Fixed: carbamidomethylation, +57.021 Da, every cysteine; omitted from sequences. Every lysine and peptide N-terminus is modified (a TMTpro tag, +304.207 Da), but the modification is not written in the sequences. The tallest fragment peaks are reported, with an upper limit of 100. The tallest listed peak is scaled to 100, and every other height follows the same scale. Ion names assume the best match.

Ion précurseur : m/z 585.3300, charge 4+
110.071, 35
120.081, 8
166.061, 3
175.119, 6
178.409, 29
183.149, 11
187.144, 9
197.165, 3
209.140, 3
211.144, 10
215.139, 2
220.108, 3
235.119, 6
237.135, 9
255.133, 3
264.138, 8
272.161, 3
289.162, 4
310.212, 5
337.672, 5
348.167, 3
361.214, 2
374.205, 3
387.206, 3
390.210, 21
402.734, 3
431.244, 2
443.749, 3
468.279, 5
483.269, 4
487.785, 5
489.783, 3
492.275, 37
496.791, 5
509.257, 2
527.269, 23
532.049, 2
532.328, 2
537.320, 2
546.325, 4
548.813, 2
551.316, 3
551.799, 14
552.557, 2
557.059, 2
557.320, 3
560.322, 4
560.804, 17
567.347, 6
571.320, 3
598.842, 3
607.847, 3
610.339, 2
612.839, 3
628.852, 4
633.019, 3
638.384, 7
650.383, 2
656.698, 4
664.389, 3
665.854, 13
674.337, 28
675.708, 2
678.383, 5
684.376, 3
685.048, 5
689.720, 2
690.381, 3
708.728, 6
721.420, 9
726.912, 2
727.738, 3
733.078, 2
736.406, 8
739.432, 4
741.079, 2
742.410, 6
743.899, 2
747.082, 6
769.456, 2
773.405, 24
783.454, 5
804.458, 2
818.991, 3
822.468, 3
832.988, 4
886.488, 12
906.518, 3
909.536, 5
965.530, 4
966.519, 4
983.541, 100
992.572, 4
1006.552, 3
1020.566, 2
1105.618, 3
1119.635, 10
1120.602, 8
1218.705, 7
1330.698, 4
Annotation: y1 +R (175.119) | y2 +N (289.162) | y3 +T (390.210) | y4 +H (527.269) | y4++ (264.138) | y5 +F (674.337) | y5++ (337.672) | y6 +V (773.405) | y6++ (387.206) | y7 +L (886.488) | y7++ (443.749) | y8 +P (983.541) | y8++ (492.275) | y9 +H (1120.602) | y9++ (560.804) | y9+++ (374.205) | y10++ +V (610.339) | y11 +E(-h2o) (1330.698) | y11++ (665.854) | y13++ +GV (743.899) | b1 +Y (468.279) | b2 +V (567.347) | b3 +A (638.384) | b4 +T (739.432) | b6 +LG (909.536) | b8 +VE(-h2o) (1119.635) | b9 +V (1218.705) | b10++ +H (678.383) | b11++ +P (726.912) | b12++ +L (783.454) | b13++ +V (832.988) | b14++ +F (906.518) | y4-H2O (509.257) | y4-H2O++ (255.133) | y8-H2O (965.530) | y8-NH3 (966.519) | y8-H2O++ (483.269) | y9-H2O++ (551.799) | b4-H2O (721.420) | int. PL-CO (183.149) | int. TL-CO (187.144) | int. VH-CO (209.140) | int. PL (211.144) | int. TL (215.139) | int. HP (235.119) | int. VH (237.135) | int. VAT (272.161) | int. PLV (310.212) | int. E(-h2o)VH (348.167) | imm(H) (110.071) | imm(F) (120.081)
Peptide call: YVATLGVE(-h2o)VHPLVFHTNR (fairly high, 90%)
Modified residues: dehydration on E8 | Chemical formula: C103[13C]7H169N27[15N]2O27 | Precursor mass error: -0.4 ppm | Explained intensity: 74% | Cleavages seen: 17 of 17 | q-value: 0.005 | Neutral mass: 2337.291 Da | Order taken from the database: none

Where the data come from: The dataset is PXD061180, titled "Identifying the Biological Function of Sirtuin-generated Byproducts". Source organism: Homo sapiens. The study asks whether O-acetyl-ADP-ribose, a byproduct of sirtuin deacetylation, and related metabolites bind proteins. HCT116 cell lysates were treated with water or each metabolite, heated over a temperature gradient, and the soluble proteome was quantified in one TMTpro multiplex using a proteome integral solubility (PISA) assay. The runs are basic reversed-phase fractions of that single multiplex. Experimental condition: strain: HCT116; material: cell lysate; extract: soluble fraction after 48-58 °C heat gradient; multiplexed treatments: water control, O-acetyl-ADP-ribose, ADP-ribose, nicotinamide, NAD, AMP (1 mM each). Digestion was done with trypsin. The measurements used Orbitrap Fusion Lumos as the mass spectrometer and HCD for fragmentation.